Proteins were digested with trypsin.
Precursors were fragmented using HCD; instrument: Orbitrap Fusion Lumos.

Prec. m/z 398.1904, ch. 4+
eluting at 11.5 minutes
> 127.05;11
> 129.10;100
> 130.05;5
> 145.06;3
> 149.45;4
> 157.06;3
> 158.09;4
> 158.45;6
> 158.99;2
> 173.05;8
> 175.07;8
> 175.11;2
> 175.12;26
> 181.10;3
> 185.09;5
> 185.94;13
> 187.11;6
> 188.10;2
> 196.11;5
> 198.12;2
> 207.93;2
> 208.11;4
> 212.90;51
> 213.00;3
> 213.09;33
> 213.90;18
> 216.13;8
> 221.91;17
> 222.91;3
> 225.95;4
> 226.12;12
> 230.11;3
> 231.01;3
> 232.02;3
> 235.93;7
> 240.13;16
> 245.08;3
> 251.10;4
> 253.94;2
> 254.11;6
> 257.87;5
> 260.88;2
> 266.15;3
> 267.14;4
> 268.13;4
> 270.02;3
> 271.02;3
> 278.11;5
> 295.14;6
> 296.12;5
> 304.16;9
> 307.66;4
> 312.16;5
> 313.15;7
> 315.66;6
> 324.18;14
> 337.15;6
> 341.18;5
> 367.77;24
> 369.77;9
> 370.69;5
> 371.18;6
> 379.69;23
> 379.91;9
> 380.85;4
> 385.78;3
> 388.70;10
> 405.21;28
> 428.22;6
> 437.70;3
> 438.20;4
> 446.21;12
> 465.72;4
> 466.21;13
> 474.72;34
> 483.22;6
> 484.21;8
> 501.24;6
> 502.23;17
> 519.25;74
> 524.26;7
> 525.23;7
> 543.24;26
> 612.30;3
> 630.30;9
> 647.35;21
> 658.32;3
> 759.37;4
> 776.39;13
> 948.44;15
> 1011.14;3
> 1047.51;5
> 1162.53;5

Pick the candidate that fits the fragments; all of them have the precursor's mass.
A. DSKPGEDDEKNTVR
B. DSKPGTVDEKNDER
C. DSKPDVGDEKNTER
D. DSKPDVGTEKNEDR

Answer: C

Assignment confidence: very high
Peak annotations: 519.25: y4, 474.72: y8^2+, 213.09: internal-PD, 405.21: y3, 175.12: y1, 543.24: b5, 379.69: y6-H2O^2+, 647.35: y5, 502.23: y4-NH3, 948.44: y8, 324.18: y5^2+, 466.21: y8-NH3^2+, 776.39: y6, 446.21: y7^2+, 388.70: y6^2+, 630.30: y11^2+, 304.16: y2, 173.05: internal-GD, 216.13: internal-SK, 175.07: a2, 525.23: b5-H2O, 524.26: y9^2+, 313.15: b3-H2O, 315.66: y5-NH3^2+, 428.22: b4, 501.24: y4-H2O, 341.18: internal-KPD, 1162.53: y10, 185.09: internal-PD-CO, 312.16: internal-PDV, 1047.51: y9, 465.72: y8-H2O^2+, 158.09: y1-NH3, 437.70: y7-NH3^2+, 245.08: internal-DE, 145.06: internal-GD-CO, 198.12: internal-SK-H2O